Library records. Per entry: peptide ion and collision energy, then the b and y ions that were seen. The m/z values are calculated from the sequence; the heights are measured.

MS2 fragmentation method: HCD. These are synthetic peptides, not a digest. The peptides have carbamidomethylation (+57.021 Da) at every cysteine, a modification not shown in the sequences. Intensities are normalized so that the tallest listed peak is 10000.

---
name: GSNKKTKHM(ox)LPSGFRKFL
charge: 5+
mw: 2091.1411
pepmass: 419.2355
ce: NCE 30
productMz: [132.102,145.061,259.104,279.170,294.503,317.852,343.515,372.722,381.210,384.232,404.558,407.265,413.561,427.748,441.251,442.571,450.245,461.578,476.274,514.769,526.626,532.816,569.324,571.311,605.333,606.334,612.022,616.341,654.356,674.863,710.435,744.436,767.456,854.488,951.541]
int: [2264,732,107,723,200,896,685,365,1024,620,239,237,419,2015,1285,171,886,168,10000,1140,258,562,527,811,294,431,360,297,627,309,203,325,1543,3179,769]
assignment: ["y1","b2","b3","y2","b8+++","y8+++","b9+++","b7++","b10+++","y6++","y10+++","y3","b11+++","y7++","b8++","b12+++","y11+++","b13+++","y8++","b9++","y13+++","y9++","y14+++","b10++","b16+++","y10++","y15+++","b6","b17+++","y11++","y5","b7","y6","y7","y8"]

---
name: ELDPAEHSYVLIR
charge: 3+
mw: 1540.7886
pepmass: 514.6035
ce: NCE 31
productMz: [175.119,201.147,243.134,250.681,288.203,332.213,375.729,401.287,444.259,500.355,508.780,544.298,592.825,650.338,663.419,706.880,750.451,887.510,1016.552,1087.589]
int: [678,97,269,68,585,71,59,1782,1738,1733,922,2463,10000,2140,1155,129,2676,1580,862,398]
assignment: ["y1","y3++","b2","y4++","y2","y5++","y6++","y3","y7++","y4","y8++","y9++","y10++","y11++","y5","y12++","y6","y7","y8","y9"]

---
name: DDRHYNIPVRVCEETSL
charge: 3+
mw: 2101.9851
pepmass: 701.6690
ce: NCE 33
productMz: [110.071,132.102,219.134,231.061,262.614,320.182,344.146,387.162,401.167,457.709,506.236,524.221,633.821,683.355,687.284,763.370,801.327,827.891,892.413,914.411,942.937,986.453,1189.588]
int: [791,5601,7266,217,323,428,1271,2289,10000,2891,168,1639,827,1141,497,897,2295,3059,6416,1218,1696,870,1323]
assignment: ["H immonium","y1","y2","b2","b4++","y3","b5++","b3","b6++","b7++","b8++","b4","b10++","b11++","b5","b12++","b6","b13++","b14++","b7","b15++","b16++","y10"]

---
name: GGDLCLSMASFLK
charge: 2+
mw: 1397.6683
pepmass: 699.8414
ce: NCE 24
productMz: [115.050,147.113,230.077,260.197,343.161,407.265,494.297,503.192,528.764,565.334,585.307,616.276,642.820,696.375,703.308,783.407,834.348,896.491,905.386,992.418,1056.522,1139.486,1169.606,1252.570]
int: [157,1119,2551,795,2500,874,2021,2756,1160,1831,1587,2119,161,2195,575,9541,253,8120,506,170,10000,163,593,281]
assignment: ["b2","y1","b3","y2","b4","y3","y4","b5","y9++","y5","y10++","b6","y11++","y6","b7","y7","b8","y8","b9","b10","y9","b11","y10","b12"]

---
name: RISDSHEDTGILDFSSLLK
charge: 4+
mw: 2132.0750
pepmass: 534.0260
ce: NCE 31
productMz: [147.113,187.144,260.197,347.710,348.675,373.281,413.196,460.313,461.766,470.710,472.251,521.233,547.345,549.744,559.283,606.286,662.828,694.413,696.342,720.342,809.440,825.385,922.524,940.412,1098.481]
int: [544,78,435,232,320,203,602,649,96,1049,477,811,2158,10000,144,2477,333,1925,337,1434,3154,244,595,126,356]
assignment: ["y1","y3++","y2","y6++","b6++","y3","b7++","y4","y8++","b8++","b4","b9++","y5","b10++","b5","b11++","b12++","y6","b6","b13++","y7","b7","y8","b8","b10"]

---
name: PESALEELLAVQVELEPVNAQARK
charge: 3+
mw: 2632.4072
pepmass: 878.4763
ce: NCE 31
productMz: [147.113,227.103,303.214,314.135,344.198,374.251,385.172,393.733,442.259,498.256,502.310,506.780,563.322,573.347,627.298,627.844,677.378,687.390,741.407,756.341,786.458,790.941,826.460,869.425,883.002,883.511,939.544,982.509,1004.065,1012.553,1053.546,1068.587,1125.129,1125.637,1152.615,1160.647,1204.163,1254.680,1268.684,1280.673,1353.749,1379.742,1481.807,1508.784,1580.875,1651.913]
int: [319,2607,277,1295,279,333,1272,124,2815,1143,390,370,409,528,1119,427,502,1036,768,1534,349,510,731,2389,763,10000,655,1598,485,2896,2395,1017,294,2712,1046,265,744,2642,312,485,1438,274,1206,258,465,398]
assignment: ["y1","b2","y2","b3","y6++","y3","b4","y7++","y8++","b5","y4","y9++","y10++","y5","b6","y11++","y12++","y6","y13++","b7","y7","y14++","y15++","b8","y16++","y8","y17++","b9","y18++","y9","b10","y19++","y20++","y10","b11","y21++","y22++","y11","y23++","b12","y12","b13","y13","b14","y14","y15"]

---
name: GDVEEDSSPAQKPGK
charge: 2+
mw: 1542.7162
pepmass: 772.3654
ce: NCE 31
productMz: [147.113,173.056,204.134,272.124,301.187,401.167,429.282,530.209,572.286,636.807,645.236,686.341,725.430,732.268,812.462,819.300,899.495,987.390,1014.521,1143.564,1243.544,1272.607]
int: [695,445,602,4087,10000,2001,2957,724,1429,3020,825,2191,7329,919,2710,797,4180,784,4680,4133,1035,1858]
assignment: ["y1","b2","y2","b3","y3","b4","y4","b5","y11++","y12++","b6","y13++","y7","b7","y8","b8","y9","b10","y10","y11","b12","y12"]

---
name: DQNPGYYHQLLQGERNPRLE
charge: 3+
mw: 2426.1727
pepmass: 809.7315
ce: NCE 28
productMz: [148.060,244.093,358.136,606.328,662.870,726.900,795.429,876.961,958.492,987.003,1035.529,1092.551,1098.565]
int: [1974,10000,3232,716,608,1581,3059,3167,1332,2469,9673,2261,853]
assignment: ["y1","b2","b3","y10++","y11++","y12++","y13++","y14++","y15++","y16++","y17++","y18++","y9"]

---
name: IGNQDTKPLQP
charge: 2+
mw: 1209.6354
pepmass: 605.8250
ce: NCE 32
productMz: [116.071,171.113,244.129,285.156,413.214,454.266,484.264,528.241,582.361,629.289,757.384,798.436,854.437,926.494,967.521,1040.537,1095.579,1097.559]
int: [10000,1304,475,1708,1105,2158,270,1425,573,1240,1194,1559,875,686,1520,338,1974,1848]
assignment: ["y1","b2","y2","b3","b4","y4","b9++","b5","y5","b6","b7","y7","b8","y8","b9","y9","b10","y10"]

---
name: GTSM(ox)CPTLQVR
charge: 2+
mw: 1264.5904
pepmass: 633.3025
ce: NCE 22
productMz: [159.076,175.119,274.187,393.144,402.246,510.752,515.330,553.174,554.268,604.792,713.430,864.359,873.461,992.418,1091.486]
int: [281,1986,1196,1835,2434,2303,953,2776,5684,770,10000,482,5869,292,438]
assignment: ["b2","y1","y2","b4","y3","y8++","y4","b5","y9++","y10++","y6","b8","y7","b9","b10"]

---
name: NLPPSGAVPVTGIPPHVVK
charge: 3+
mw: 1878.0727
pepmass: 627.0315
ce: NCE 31
productMz: [147.113,173.128,228.134,246.181,325.187,338.711,482.309,509.272,566.293,572.348,579.361,637.330,676.414,736.399,789.498,817.457,826.480,846.520,947.567,1046.636,1143.688]
int: [901,220,1139,114,815,2491,455,4568,180,181,831,216,10000,752,163,177,3713,1079,1586,140,1757]
assignment: ["y1","y3++","b2","y2","b3","y6++","y4","b5","b6","y11++","y5","b7","y6","b8","y7","b17++","y17++","y8","y9","y10","y11"]

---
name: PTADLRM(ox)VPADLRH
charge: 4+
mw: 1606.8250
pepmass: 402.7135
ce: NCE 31
productMz: [156.077,156.593,199.108,213.135,270.648,312.178,327.682,354.693,385.172,401.200,404.227,408.561,425.262,446.903,450.734,470.582,484.926,498.256,499.260,504.265,540.289,555.795,592.292,611.326,612.338,654.357,669.851,705.370,708.379,801.392,807.447,900.461]
int: [4280,101,1693,10000,465,2026,1115,3557,3267,3215,238,829,5820,66,2515,116,94,119,108,86,4043,142,338,2720,1652,103,1107,597,3896,223,70,218]
assignment: ["y1","y2++","b2","y3++","y4++","y2","b6++","y6++","b4","b7++","y7++","y10+++","y3","y11+++","b8++","y12+++","b13+++","b5","b9++","y13+++","y4","y9++","b11++","y5","y10++","b6","y11++","y12++","y6","b7","y7","b8"]

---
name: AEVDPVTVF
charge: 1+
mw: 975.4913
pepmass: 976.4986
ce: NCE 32
productMz: [201.087,300.155,366.202,415.182,512.235,562.324,611.304,677.350,712.351,811.420]
int: [10000,2742,1243,6587,4307,4897,4744,692,3879,916]
assignment: ["b2","b3","y3","b4","b5","y5","b6","y6","b7","b8"]

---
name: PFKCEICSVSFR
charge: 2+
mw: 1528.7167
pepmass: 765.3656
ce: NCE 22
productMz: [175.119,245.128,373.223,409.219,533.254,595.320,643.305,662.297,716.839,755.350,775.381,868.435,997.477,1121.512,1157.508,1285.603]
int: [1122,1862,2512,1631,1138,1233,10000,927,3914,3318,2109,2759,2089,1260,6494,1544]
assignment: ["y1","b2","b3","y3","b4","y5","y10++","b5","y11++","y6","b6","y7","y8","b9","y9","y10"]